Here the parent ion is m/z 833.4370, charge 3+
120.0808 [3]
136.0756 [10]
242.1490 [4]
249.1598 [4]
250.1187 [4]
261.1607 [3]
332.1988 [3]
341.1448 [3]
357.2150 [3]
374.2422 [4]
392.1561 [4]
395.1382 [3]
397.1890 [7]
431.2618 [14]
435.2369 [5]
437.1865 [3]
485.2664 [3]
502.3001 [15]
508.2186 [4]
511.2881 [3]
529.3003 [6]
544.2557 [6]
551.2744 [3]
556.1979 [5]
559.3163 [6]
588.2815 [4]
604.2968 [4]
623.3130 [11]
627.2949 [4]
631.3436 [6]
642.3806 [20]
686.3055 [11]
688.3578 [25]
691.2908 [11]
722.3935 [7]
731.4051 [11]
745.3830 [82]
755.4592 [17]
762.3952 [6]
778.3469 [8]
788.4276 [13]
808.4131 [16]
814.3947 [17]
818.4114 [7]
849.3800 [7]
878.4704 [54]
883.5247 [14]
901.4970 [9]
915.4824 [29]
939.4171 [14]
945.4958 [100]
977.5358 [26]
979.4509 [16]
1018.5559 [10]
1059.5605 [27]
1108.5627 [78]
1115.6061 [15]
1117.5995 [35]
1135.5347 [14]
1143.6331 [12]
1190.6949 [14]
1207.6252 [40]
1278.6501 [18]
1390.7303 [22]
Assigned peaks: imm(Y) = 136.0756; internal-IQ = 242.1490; b3 = 357.2150; y3 = 374.2422; internal-YAC[Carbamidomethyl] = 395.1382; y4 = 431.2618; internal-C[Carbamidomethyl]LY = 437.1865; y5-NH3 = 485.2664; y5 = 502.3001; internal-YAC[Carbamidomethyl]L = 508.2186; b5-H2O = 511.2881; b5 = 529.3003; b10^2+ = 559.3163; y6 = 631.3436; b6 = 642.3806; y7 = 688.3578; y8 = 745.3830; b7 = 755.4592; y9-H2O = 814.3947; b8 = 883.5247; y10 = 945.4958; y11 = 1108.5627; b12 = 1390.7303
Top candidate: DKLTALIQYAC[Carbamidomethyl]LYISGGEAGNIK [99%]
Formula: C111H180N28O35S | Explained intensity: 48% | Backbone bonds with an ion: 14 of 22 | Source protein: Peroxisomal biogenesis factor 11 (PPAR00522_LOCUS13020, A0A7S0YFR0) | Observed mass: 2497.289 Da | Order not shown by the fragments: D1-L3, T4-A5, Y9-A10, C11-L12, I14-S15, N21-K23

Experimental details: Source organism: Polytomella sp. SAG 198.80. Sample conditions: strain: SAG 198.80; material: cells; medium: HBP medium with butyrate (1 gC/L); time: exponential growth phase. The proteins had been digested by trypsin. The mass spectrometer was Q Exactive HF.